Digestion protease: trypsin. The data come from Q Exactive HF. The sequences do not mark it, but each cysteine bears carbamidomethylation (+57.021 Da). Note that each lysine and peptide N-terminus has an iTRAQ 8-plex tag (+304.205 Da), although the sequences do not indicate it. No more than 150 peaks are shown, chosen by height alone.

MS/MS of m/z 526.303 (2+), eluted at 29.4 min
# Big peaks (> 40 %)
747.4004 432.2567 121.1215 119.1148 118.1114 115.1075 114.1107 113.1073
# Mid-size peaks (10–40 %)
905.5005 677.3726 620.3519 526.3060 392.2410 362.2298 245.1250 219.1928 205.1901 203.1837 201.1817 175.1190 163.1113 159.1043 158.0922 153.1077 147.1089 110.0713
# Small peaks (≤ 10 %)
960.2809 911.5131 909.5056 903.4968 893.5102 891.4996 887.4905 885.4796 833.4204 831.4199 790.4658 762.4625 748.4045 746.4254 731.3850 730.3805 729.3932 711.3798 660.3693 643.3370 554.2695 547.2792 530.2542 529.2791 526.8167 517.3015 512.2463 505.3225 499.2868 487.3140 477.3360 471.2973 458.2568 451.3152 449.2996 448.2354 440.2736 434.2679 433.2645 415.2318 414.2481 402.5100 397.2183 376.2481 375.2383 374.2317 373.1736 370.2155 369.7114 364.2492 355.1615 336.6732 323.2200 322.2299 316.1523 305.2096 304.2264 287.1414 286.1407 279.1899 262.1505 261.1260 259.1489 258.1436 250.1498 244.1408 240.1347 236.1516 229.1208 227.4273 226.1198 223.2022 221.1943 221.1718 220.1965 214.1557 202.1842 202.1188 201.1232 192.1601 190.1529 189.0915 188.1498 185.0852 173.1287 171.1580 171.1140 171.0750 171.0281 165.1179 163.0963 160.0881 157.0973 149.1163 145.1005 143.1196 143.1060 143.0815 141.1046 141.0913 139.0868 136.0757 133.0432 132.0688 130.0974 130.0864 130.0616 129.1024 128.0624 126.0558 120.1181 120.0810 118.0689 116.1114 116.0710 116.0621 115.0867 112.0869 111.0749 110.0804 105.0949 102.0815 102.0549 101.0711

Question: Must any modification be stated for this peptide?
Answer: No, none to report.

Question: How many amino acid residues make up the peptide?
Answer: 7 residues long.

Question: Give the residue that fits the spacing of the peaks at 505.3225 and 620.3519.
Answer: It works out to 115.0294, which fits aspartate (D) (residue mass 115.0269).

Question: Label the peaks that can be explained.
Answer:
175.1190 → y1 +R
262.1505 → y2 +S
432.2567 → y4 +GL
547.2792 → y5 +D
660.3693 → y6 +L
392.2410 → b1 +S
505.3225 → b2 +L
620.3519 → b3 +D
677.3726 → b4 +G
790.4658 → b5 +L
158.0922 → y1-NH3
244.1408 → y2-H2O
245.1250 → y2-NH3
414.2481 → y4-H2O
415.2318 → y4-NH3
529.2791 → y5-H2O
530.2542 → y5-NH3
643.3370 → y6-NH3
487.3140 → b2-H2O
364.2492 → a1
477.3360 → a2
762.4625 → a5
517.3015 → precursor-H2O++
526.3060 → precursor++
240.1347 → internal GLS-H2O
258.1436 → internal GLS
286.1407 → internal LDG
373.1736 → internal DGLS
112.0869 → immonium R-NH3
305.2096 → whole tag
113.1073 → tag reporter
114.1107 → tag reporter
115.1075 → tag reporter
116.1114 → tag reporter
118.1114 → tag reporter
119.1148 → tag reporter
120.1181 → tag reporter
121.1215 → tag reporter

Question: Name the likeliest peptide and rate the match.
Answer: SLDGLSR (95%)

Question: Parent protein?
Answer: Dual E2 ubiquitin-conjugating enzyme/E3 ubiquitin-protein ligase BIRC6 (BIRC6, A0A452DYH2), residues 591 to 597; it is shared, with other genes numbering 2.

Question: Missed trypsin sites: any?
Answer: Count: 0.

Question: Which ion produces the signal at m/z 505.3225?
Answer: The ion observed at m/z 505.3225 is b2. It represents the first 2 residues (SL), charge 1+.